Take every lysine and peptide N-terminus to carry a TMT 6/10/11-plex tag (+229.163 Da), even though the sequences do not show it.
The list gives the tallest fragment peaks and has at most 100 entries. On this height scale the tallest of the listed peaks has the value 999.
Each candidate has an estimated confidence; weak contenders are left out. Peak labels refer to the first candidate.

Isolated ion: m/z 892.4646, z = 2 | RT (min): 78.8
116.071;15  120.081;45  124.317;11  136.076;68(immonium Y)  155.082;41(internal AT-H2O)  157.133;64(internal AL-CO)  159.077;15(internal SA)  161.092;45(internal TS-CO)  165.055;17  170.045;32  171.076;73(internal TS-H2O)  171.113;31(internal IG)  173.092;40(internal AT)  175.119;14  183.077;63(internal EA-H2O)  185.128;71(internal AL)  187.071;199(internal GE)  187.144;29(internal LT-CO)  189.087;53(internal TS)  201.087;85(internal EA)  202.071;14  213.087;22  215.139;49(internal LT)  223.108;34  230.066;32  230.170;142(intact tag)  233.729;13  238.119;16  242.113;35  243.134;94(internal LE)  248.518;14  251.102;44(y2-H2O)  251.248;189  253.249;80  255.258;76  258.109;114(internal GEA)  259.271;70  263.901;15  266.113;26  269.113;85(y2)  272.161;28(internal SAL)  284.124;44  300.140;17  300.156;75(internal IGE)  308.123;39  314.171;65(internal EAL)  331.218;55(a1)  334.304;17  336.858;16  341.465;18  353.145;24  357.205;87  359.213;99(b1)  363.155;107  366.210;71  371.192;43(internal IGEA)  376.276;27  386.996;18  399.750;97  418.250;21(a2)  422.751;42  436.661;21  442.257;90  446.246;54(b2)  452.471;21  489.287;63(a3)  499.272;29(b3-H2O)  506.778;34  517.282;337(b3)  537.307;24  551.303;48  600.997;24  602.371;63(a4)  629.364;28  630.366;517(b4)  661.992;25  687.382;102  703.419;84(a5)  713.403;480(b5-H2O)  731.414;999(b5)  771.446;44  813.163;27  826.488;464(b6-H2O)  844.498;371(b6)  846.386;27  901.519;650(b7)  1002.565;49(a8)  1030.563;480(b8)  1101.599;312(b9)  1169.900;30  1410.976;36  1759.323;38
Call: ESALTIGEALEATSY
Estimated confidence: firm, 99%
Modified residues: only the fixed ones; Calculated monoisotopic mass: 1782.9090 Da; Backbone bonds with an ion: 10 of 14; Organism: Pisum sativum; Specificity: one end was not made by the enzyme; Order not fixed by the main ion series: L10-T13, S14-Y15

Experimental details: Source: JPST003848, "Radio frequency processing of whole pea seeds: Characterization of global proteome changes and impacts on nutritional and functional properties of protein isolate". The analysed material came from Lathyrus oleraceus subsp. oleraceus. Conditions of this sample: material: seed protein isolate. Proteolytic enzyme: trypsin. The data come from Q Exactive.